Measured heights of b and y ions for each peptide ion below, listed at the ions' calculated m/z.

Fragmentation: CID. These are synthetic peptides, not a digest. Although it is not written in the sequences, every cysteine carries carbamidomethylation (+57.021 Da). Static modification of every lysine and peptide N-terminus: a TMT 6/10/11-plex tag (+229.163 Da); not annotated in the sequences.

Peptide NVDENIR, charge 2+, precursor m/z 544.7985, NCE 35
175.119 130 y1
288.203 20 y2
344.213 140 b1
402.246 220 y3
443.282 140 b2
531.289 679 y4
558.308 999 b3
646.315 90 y5
687.351 250 b4
745.384 100 y6
801.394 420 b5
914.478 210 b6

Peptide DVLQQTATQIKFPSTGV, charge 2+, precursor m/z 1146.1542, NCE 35
345.197 70 b1
444.266 110 b2
460.240 40 y5
557.350 150 b3
607.309 60 y6
685.408 190 b4
813.467 190 b5
843.004 559 b11^2+
914.514 140 b6
916.538 999 b12^2+
964.567 400 y7
965.064 160 b13^2+
985.552 160 b7
1008.580 150 b14^2+
1059.104 70 b15^2+
1077.651 190 y8
1086.599 110 b8
1087.615 100 b16^2+
1205.709 90 y9
1214.658 190 b9
1306.757 150 y10
1327.742 230 b10
1377.794 130 y11
1478.842 120 y12
1606.900 70 y13
1685.000 120 b11
1734.959 50 y14
1832.068 100 b12
1848.043 40 y15
1947.111 20 y16

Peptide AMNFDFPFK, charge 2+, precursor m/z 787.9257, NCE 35
301.207 60 b1
376.276 110 y1
432.248 60 b2
523.344 50 y2
546.291 100 b3
620.397 360 y3
693.359 80 b4
767.465 869 y4
808.386 999 b5
882.492 100 y5
955.455 250 b6
1029.561 80 y6
1052.507 20 b7
1143.604 90 y7
1199.576 60 b8
1274.644 80 y8

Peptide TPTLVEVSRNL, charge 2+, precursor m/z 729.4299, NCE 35
331.218 351 b1
402.246 11 y3
489.278 42 y4
515.798 11 y9^2+
529.318 159 b3
564.325 11 y10^2+
588.346 298 y5
606.861 351 b9^2+
642.402 181 b4
663.883 446 b10^2+
717.389 74 y6
741.471 128 b5
816.457 117 y7
870.513 351 b6
929.541 64 y8
969.582 138 b7
1030.589 42 y9
1056.614 64 b8
1127.642 999 y10

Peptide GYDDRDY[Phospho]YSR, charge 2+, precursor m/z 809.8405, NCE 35
287.192 40 b1
425.214 30 y3
450.255 60 b2
476.222 20 b6^2+
527.703 20 y7^2+
565.282 999 b3
597.737 10 b7^2+
666.748 20 y9^2+
668.244 669 y4
679.269 60 b8^2+
680.309 749 b4
722.785 80 b9^2+
783.271 190 y5
836.410 70 b5
939.372 609 y6
951.437 719 b6
1054.399 599 y7
1169.426 30 y8
1194.467 10 b7
1357.530 20 b8
1444.562 30 b9